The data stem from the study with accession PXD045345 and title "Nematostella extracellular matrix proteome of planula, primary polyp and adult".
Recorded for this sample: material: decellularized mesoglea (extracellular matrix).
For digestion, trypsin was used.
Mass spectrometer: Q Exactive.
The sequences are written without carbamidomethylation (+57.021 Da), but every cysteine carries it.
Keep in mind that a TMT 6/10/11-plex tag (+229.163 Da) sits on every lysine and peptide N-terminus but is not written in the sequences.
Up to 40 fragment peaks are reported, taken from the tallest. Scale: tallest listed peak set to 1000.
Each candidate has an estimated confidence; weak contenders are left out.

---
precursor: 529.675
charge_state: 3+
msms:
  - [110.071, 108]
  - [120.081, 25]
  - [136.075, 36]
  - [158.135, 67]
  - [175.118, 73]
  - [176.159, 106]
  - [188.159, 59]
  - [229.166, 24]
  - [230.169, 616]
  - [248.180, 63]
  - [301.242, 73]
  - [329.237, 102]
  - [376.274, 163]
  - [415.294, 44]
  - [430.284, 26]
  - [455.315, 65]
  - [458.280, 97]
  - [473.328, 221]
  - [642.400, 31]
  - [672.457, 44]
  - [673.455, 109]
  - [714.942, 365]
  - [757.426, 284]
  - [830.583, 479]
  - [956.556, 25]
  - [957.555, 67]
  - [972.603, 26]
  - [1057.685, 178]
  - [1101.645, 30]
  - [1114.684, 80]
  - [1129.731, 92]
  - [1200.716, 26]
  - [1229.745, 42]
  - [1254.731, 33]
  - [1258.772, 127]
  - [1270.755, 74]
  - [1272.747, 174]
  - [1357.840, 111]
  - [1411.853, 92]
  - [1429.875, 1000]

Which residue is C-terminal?
Lysine (K)

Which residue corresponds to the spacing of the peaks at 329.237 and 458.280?
The match is glutamate (E): gap 129.043, residue mass 129.043.

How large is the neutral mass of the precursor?
Neutral mass = 3 × (m/z − 1.00728) = 1586.003 Da.

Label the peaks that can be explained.
230.17 = intact tag, 301.24 = a1, 329.24 = b1, 376.27 = y1, 430.28 = a2, 455.32 = y2-H2O, 458.28 = b2, 473.33 = y2, 642.40 = b4, 757.43 = b5, 830.58 = y3, 1114.68 = b6, 1129.73 = y6, 1258.77 = y7

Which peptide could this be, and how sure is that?
#1 VEALDKPK: secure, 99%